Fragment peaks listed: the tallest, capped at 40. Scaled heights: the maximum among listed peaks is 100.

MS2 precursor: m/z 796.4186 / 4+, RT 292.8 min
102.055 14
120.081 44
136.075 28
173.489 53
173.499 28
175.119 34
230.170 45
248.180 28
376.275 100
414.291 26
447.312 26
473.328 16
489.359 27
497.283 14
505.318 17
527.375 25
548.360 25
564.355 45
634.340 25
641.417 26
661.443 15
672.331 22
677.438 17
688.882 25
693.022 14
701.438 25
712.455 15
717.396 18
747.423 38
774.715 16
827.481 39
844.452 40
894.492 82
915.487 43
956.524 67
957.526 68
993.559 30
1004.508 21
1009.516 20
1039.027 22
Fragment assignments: y1 (376.28) | y2 (489.36) | b5 (717.40) | b8 (1004.51) | Imm-E (102.06) | Imm-Y (136.08) | tag ion (230.17)
Interpretation: (+229.16)-ASESISEAVQETEAPYISIAC(+57.02)DLIK(+229.16)
Reliability: 0.60
Not ruled out: -
Observed mass: 3181.645 Da
Apparently also in the isolation window: (+229.16)-ALINADELANDVAGAEALLDR, 3+, precursor 795.09. Ions: y1 (175.12) | b2 (414.29) | b3 (527.38) | b4 (641.42) | b5 (712.46) | b6 (827.48) | y8 (844.45) | y9 (915.49) | b7 (956.52)

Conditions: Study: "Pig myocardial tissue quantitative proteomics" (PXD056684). Taxon: Sus scrofa domesticus. Recorded for this sample: strain: Large White; material: myocardial tissue. Proteins were cut into peptides with trypsin. Instrument: Orbitrap Fusion, HCD.